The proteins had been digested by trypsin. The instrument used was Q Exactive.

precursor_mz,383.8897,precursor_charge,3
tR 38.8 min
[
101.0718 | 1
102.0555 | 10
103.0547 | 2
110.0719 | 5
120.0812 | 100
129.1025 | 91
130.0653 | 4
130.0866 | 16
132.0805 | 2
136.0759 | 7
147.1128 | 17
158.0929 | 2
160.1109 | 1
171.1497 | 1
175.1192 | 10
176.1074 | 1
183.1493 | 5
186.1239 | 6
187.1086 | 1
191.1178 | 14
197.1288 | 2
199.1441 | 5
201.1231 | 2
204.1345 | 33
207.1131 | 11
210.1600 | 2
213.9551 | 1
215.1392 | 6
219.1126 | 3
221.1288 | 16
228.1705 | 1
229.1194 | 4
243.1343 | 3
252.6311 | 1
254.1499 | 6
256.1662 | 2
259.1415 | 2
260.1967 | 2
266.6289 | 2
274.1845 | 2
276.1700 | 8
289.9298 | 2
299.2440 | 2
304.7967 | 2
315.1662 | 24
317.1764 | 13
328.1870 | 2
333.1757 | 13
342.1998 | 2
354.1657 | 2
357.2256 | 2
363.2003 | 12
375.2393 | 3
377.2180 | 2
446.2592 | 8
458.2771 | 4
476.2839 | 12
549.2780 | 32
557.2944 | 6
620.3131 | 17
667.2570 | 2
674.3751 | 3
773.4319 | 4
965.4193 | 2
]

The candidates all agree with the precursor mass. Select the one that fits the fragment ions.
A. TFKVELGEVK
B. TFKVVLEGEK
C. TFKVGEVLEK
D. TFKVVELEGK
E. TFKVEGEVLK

The answer is D, TFKVVELEGK.

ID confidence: near certain
Peak annotations:
120.0812: imm. F
129.1025: y1-H2O
204.1345: y2
315.1662: y3-H2O
147.1128: y1
221.1288: a2
130.0866: y1-NH3
333.1757: y3
476.2839: b4
102.0555: imm. E
446.2592: y4
276.1700: int FK
557.2944: y5-H2O
215.1392: int EL-CO
186.1239: y2-H2O
199.1441: int VV
773.4319: y7
229.1194: int VE
458.2771: b4-H2O
243.1343: int EL
674.3751: y6
375.2393: int FKV
377.2180: b3
201.1231: int VE-CO
328.1870: int VVE
342.1998: int VEL
187.1086: y2-NH3
228.1705: int KV
171.1497: int VV-CO